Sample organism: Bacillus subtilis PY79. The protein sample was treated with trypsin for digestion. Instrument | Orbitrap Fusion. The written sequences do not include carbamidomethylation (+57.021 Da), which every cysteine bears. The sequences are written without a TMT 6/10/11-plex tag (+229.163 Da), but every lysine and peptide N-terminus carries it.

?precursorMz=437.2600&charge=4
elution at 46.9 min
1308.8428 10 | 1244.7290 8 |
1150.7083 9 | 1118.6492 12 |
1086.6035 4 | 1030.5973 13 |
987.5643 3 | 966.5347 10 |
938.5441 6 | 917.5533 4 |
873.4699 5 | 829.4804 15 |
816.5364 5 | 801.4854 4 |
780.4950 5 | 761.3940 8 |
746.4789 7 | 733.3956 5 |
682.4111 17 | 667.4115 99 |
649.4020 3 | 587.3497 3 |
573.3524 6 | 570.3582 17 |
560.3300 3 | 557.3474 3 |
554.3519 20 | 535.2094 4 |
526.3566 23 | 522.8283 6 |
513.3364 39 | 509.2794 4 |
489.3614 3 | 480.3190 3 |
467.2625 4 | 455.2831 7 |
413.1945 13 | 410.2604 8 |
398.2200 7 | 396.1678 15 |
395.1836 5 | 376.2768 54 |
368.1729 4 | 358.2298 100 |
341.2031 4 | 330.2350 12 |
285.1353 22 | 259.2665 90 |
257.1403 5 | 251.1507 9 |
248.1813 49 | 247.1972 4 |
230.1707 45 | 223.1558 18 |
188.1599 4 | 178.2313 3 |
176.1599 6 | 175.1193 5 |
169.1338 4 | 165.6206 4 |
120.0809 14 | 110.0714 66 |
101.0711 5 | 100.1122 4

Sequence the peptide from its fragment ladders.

A neutral mass of 1745.011 Da follows from the precursor at m/z 437.2600 with charge 4+.

y ions read from the C-terminal end; the starting point is water plus a proton (19.018):
y1 376.2768: +357.2590 = K(+229.16)
y2 513.3364: +137.0596 = H
y3 570.3582: +57.0218 = G
y4 667.4115: +97.0533 = P
y5 780.4950: +113.0835 = L/I
y6 917.5533: +137.0583 = H
Remaining mass between the last y ion and MH+: 828.46 = unidentified residues

Series: b; read from: N-terminus; start: a proton (1.007):
b1 358.2298: +357.2225 = Q with the terminal +229.16
b2 455.2831: +97.0533 = P
b3 554.3519: +99.0688 = V
b4 682.4111: +128.0592 = Q
b5 829.4804: +147.0693 = F
b6 966.5347: +137.0543 = H

The sequence assigned to this spectrum is QPVQFHIPGHK, and its computed mass is 1745.014 Da. Note that the steps do not separate L from I.

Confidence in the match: very strong, 99%
What each peak is: {"101.0711": "Q immonium", "110.0714": "H immonium", "120.0809": "F immonium", "223.1558": "internal HI-CO", "230.1707": "tag ion", "251.1507": "internal HI", "257.1403": "internal FH-CO", "285.1353": "internal FH", "330.2350": "a1", "358.2298": "b1", "376.2768": "y1", "398.2200": "internal FHI", "413.1945": "internal QFH", "455.2831": "b2", "513.3364": "y2", "526.3566": "a3", "554.3519": "b3", "570.3582": "y3", "649.4020": "y4-H2O", "667.4115": "y4", "682.4111": "b4", "780.4950": "y5", "801.4854": "a5", "829.4804": "b5", "917.5533": "y6", "938.5441": "a6", "966.5347": "b6"}